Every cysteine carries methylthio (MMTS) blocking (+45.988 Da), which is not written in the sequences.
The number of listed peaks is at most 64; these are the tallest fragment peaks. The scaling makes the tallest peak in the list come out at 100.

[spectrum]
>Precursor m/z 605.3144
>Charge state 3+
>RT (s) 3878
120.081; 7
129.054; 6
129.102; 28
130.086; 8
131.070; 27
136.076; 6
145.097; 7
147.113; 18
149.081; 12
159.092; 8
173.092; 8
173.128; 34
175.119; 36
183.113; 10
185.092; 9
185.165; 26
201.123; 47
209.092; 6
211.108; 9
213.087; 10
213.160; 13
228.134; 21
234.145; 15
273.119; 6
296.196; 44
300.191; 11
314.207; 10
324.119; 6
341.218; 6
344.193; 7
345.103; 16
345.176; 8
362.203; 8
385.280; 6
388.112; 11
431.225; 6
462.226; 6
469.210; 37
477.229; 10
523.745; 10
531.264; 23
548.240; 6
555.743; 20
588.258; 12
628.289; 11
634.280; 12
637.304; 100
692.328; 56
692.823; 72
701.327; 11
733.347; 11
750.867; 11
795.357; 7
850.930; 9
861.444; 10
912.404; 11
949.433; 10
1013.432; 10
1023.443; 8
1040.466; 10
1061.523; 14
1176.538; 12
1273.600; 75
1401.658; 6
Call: LSLVQPDAELRDDQSK (99%)
PTMs: none
Calculated monoisotopic mass: 1812.9218 Da
Backbone bonds with an ion: 12 of 15
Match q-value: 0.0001
Precursor neutral mass: 1812.921 Da
Residues whose order the peaks leave open: A8-E9, L10-D12
Labelled peaks: y1-H2O 129.102; y1-NH3 130.086; y1 147.113; y3-NH3++ 173.092; a2 173.128; b2-H2O 183.113; int PD-CO 185.092; int LV-CO 185.165; b2 201.123; int PD 213.087; int LV 213.160; int VQ 228.134; y2 234.145; b3-H2O 296.196; int SLV 300.191; b3 314.207; int LVQ 341.218; y3-H2O 344.193; y3-NH3 345.176; y3 362.203; y7++ 431.225; y4 477.229; y9++ 531.264; y11++ 637.304; y12-H2O++ 692.328; y12-NH3++ 692.823; y12++ 701.327; y13++ 750.867; y15++ 850.930; y7 861.444; y9 1061.523; y10 1176.538; y11 1273.600; y12 1401.658

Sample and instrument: The material is from Marchantia polymorpha. The digestion used trypsin. Fragmentation by HCD; spectra measured on Orbitrap Exploris 480.